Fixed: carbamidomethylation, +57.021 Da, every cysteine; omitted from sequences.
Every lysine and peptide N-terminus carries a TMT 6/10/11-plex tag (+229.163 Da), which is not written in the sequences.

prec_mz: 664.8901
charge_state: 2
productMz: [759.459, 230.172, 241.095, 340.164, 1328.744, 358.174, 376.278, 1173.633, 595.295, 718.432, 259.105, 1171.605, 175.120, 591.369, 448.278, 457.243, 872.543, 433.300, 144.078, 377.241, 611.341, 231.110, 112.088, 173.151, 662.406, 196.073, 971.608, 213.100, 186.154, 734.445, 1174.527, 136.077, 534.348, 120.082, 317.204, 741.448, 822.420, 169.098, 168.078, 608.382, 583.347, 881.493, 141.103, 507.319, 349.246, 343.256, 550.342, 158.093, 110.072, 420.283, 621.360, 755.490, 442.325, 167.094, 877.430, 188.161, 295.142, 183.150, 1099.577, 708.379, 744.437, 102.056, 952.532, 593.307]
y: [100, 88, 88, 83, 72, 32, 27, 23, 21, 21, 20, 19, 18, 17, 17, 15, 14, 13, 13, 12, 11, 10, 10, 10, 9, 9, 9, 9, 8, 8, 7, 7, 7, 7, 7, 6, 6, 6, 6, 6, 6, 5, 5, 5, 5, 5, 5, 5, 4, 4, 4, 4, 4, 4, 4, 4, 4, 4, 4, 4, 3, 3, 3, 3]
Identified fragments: y1 +K (376.278), y3 +SS (550.342), y5 +PA (718.432), y6 +Y (881.493), y7 +A (952.532), b1 +F (377.241), b2 +A (448.278), b3 +Y (611.341), a1 (349.246), a2 (420.283), a3 (583.347), F immonium (120.082), Y immonium (136.077), intact tag (230.172)
Assignment: FAYPASSK
How sure: moderate
Also possible: nothing close
Observed mass: 1327.766 Da

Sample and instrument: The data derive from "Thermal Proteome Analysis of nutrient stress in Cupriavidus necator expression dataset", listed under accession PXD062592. The sample was taken from Cupriavidus necator H16. The sample: strain: H16; material: cells. The digesting enzyme was trypsin. The measurements were made on Q Exactive. Multiply charged fragments may be listed at their singly charged m/z, since the data were charge-deconvoluted.